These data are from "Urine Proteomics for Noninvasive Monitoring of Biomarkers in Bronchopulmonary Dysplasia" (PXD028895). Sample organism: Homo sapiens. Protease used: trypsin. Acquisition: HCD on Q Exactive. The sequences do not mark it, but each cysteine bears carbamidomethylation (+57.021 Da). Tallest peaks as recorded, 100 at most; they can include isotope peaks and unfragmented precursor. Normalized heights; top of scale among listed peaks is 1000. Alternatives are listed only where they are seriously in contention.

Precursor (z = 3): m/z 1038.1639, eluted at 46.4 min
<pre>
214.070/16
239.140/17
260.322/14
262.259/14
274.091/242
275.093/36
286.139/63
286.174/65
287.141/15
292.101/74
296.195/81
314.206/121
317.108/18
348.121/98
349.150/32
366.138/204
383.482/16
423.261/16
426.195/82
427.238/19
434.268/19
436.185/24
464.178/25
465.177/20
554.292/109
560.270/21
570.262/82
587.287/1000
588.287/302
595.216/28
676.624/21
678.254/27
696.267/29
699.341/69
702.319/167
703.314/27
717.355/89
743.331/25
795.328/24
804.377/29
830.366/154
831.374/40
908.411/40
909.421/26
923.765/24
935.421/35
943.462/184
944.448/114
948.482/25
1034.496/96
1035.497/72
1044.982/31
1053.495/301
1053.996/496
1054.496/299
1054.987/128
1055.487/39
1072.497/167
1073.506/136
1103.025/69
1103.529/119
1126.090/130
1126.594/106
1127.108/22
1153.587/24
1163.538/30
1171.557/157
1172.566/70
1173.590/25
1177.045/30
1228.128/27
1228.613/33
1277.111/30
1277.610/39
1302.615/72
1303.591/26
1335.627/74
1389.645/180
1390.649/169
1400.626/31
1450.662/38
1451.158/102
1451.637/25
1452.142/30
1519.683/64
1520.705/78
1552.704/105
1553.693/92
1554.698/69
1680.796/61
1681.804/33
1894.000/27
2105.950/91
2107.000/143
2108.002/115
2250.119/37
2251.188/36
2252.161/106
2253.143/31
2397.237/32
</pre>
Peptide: IVTMDSNFVPVNDKYSMVELQDPNSNR
Match confidence: 0.99
Mods: none
Formula: C133H210N36O46S2
Error: +1.8 ppm
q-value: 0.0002
Order not fixed by the main ion series: I1-V2, M4-D5, S6-F8, P10-D13, P23-R27
Fragment assignments: [(296.195, "b(3)-H2O"), (314.206, "b(3)"), (317.108, "internal DSN"), (348.121, "internal TMD"), (349.150, "internal SNF"), (426.195, "internal PVND"), (427.238, "b(4)-H2O"), (464.178, "internal DSNF"), (554.292, "internal PVNDK"), (560.270, "b(5)"), (570.262, "y(5)-NH3"), (587.287, "y(5)"), (588.287, "y(5) isotope"), (702.319, "y(6)"), (717.355, "internal PVNDKY"), (743.331, "b(7)-H2O"), (830.366, "y(7)"), (831.374, "y(7) isotope"), (908.411, "b(8)"), (909.421, "b(8) isotope"), (943.462, "y(8)"), (1044.982, "y(18)-NH3++"), (1053.495, "y(18)++"), (1053.996, "y(18)++ isotope"), (1054.496, "y(18)++ 2nd isotope"), (1072.497, "y(9)"), (1073.506, "y(9) isotope"), (1103.025, "y(19)++"), (1103.529, "y(19)++ isotope"), (1171.557, "y(10)"), (1172.566, "y(10) isotope"), (1277.111, "y(22)++"), (1277.610, "y(22)++ isotope"), (1302.615, "y(11)"), (1303.591, "b(23)-NH3++"), (1389.645, "y(12)"), (1390.649, "y(12) isotope"), (1450.662, "y(25)++"), (1451.158, "y(25)++ isotope"), (1552.704, "y(13)"), (1680.796, "y(14)"), (1681.804, "y(14) isotope"), (2105.950, "y(18)")]